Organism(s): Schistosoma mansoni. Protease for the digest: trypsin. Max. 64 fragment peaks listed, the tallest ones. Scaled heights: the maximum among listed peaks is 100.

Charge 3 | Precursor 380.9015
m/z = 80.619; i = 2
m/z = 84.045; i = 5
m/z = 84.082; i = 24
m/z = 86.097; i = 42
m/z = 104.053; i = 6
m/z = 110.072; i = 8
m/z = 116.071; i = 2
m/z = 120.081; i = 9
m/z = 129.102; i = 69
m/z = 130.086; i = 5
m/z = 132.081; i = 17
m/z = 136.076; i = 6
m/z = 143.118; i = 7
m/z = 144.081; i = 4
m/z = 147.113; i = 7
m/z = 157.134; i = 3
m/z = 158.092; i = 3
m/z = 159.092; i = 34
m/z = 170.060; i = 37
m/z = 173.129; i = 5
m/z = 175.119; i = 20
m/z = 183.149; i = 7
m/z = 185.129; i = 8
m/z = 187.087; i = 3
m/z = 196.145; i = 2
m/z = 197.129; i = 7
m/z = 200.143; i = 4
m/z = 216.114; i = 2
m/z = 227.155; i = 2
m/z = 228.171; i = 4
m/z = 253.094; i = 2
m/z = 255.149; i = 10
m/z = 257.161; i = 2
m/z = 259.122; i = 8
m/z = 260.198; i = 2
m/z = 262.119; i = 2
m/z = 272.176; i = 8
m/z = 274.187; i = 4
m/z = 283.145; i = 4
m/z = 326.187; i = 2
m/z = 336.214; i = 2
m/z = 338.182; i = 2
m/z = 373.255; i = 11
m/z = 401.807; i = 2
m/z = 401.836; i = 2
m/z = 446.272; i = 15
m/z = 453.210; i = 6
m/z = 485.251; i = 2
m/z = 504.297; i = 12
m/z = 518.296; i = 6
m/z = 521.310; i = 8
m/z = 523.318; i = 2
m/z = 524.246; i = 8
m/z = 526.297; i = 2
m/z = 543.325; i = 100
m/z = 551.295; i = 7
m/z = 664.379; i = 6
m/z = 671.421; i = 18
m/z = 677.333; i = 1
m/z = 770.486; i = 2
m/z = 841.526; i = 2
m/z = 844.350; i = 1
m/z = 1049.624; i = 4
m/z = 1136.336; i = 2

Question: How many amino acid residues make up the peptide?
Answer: The peptide is 10 residues long.

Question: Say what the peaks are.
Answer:
  175.119 y1 +R
  446.272 y4 +SLA
  543.325 y5 +P
  671.421 y6 +K
  336.214 y6++
  770.486 y7 +V
  841.526 y8 +A
  158.092 y1-NH3
  526.297 y5-NH3
  272.176 a2
  84.082 K-NH3 immonium
  86.097 L/I immonium
  159.092 W immonium

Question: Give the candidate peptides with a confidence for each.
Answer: WLAVKPSLAR, 99%
Probable co-eluting peptide: SLHDAIMVVR/3 at m/z 380.88, with y2 274.187, b3 338.182, y3 373.255, b4 453.210, y4 504.297, b5 524.246